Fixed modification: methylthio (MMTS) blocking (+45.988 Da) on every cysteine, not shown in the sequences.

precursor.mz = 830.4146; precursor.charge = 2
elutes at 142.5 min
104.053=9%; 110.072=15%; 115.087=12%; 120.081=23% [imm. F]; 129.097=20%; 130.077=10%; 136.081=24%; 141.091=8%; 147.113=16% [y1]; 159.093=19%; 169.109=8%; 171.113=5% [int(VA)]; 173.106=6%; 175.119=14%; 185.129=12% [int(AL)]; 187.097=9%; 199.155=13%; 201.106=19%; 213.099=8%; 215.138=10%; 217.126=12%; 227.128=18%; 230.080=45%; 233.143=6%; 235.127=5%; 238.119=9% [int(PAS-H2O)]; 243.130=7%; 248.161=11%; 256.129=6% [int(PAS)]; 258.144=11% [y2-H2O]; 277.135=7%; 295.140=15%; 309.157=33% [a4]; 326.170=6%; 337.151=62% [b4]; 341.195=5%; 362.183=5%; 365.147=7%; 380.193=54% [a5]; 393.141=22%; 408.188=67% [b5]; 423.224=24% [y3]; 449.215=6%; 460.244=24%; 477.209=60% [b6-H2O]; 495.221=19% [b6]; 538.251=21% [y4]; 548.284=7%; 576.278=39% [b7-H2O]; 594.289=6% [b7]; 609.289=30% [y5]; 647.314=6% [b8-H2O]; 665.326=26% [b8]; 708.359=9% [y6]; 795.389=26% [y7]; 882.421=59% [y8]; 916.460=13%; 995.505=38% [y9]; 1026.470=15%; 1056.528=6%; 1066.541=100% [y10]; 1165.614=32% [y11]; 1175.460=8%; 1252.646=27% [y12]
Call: [-17.0265]-QAGPASVALSSVADFEK (very high, 99%)
Molecular formula: C73H114N18O26
Share of listed intensity explained: 64%
Bond coverage: 12 of 16
Source protein: Protein disulfide-isomerase A3 (PDIA3, Q8JG64)
Location: 129-145
Precursor neutral mass: 1658.815 Da

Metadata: Species of origin: Gallus gallus. Sample conditions: strain: specific-pathogen-free White Leghorn; material: spleen; time: 4 days post-infection. Cleavage enzyme: trypsin. Instrument used: Q Exactive.